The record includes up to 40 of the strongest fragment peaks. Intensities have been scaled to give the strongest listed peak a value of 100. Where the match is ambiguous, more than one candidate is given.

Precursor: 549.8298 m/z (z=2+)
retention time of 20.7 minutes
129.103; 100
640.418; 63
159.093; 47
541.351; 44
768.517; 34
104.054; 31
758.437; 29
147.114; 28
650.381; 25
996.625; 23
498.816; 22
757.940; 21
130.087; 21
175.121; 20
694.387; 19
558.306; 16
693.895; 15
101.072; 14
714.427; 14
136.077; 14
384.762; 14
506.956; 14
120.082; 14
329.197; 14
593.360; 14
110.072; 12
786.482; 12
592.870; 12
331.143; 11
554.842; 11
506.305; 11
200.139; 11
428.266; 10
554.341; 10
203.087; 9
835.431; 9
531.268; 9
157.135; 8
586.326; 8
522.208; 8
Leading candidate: SGWKVIVGPR
Estimated confidence: 0.99
Modified residues: none | Theoretical neutral mass: 1097.6346 Da | Backbone bonds with an ion: 6 of 9 | Protein: CO dehydrogenase/acetyl-CoA synthase delta subunit, TIM barrel (DEACI_1303, A0A8S0VXF1) | Residues: 419-428 | Taxon: Acididesulfobacillus acetoxydans | Neutral mass: 1097.645 Da | Order not shown by the fragments: S1-W3, G8-P9
Annotated peaks: {"Imm-W": 159.093, "y1": 175.121, "y3": 329.197, "b3": 331.143, "y7^2+": 384.762, "y4": 428.266, "y5": 541.351, "b5": 558.306, "y6": 640.418, "y7": 768.517}

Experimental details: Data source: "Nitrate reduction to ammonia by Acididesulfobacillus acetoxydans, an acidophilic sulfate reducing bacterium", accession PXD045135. Origin (species): Acididesulfobacillus acetoxydans. Protease used: trypsin. MS/MS on Orbitrap Exploris 480, fragmentation by HCD.